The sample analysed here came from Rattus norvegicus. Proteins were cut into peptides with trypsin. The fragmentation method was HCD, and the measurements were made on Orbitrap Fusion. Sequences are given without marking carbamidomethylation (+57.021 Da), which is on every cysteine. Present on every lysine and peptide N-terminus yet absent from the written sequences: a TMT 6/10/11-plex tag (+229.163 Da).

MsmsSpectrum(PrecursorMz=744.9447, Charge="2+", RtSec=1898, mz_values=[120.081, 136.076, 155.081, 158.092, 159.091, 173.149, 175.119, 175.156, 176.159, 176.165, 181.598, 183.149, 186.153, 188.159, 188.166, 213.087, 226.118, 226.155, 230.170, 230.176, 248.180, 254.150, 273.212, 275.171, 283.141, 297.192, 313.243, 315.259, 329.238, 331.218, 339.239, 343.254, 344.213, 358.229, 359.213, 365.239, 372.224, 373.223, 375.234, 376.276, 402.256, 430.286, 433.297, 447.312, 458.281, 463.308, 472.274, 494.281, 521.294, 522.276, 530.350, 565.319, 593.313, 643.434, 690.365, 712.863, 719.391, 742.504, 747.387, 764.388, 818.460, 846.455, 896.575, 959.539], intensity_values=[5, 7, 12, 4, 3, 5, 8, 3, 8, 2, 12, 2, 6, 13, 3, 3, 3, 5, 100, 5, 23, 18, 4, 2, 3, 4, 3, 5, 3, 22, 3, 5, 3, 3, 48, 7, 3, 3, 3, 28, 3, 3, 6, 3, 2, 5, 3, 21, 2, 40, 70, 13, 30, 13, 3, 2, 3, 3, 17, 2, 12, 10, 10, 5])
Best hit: EYAPGVLPGK
Confidence: confident
Mods: only the fixed ones | Chemical formula: C64[13C]8H115N13[15N]2O18 | Calculated monoisotopic mass: 1487.8754 Da | Precursor mass error: -0.3 ppm | Share of listed intensity explained: 72% | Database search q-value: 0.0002 | Protein's organism: Rattus norvegicus | Observed mass: 1487.875 Da | Stretches of unproven order: none
Fragment assignments: 376.276 -> y1+, 433.297 -> y2+, 530.350 -> y3+, 643.434 -> y4+, 742.504 -> y5+, 896.575 -> y7+, 359.213 -> b1+, 522.276 -> b2+, 593.313 -> b3+, 690.365 -> b4+, 747.387 -> b5+, 846.455 -> b6+, 959.539 -> b7+, 331.218 -> a1+, 494.281 -> a2+, 565.319 -> a3+, 719.391 -> a5+, 818.460 -> a6+, 155.081 -> internal-PG, 226.118 -> internal-APG, 254.150 -> internal-PGV, 136.076 -> Imm-Y, 230.170 -> cleaved tag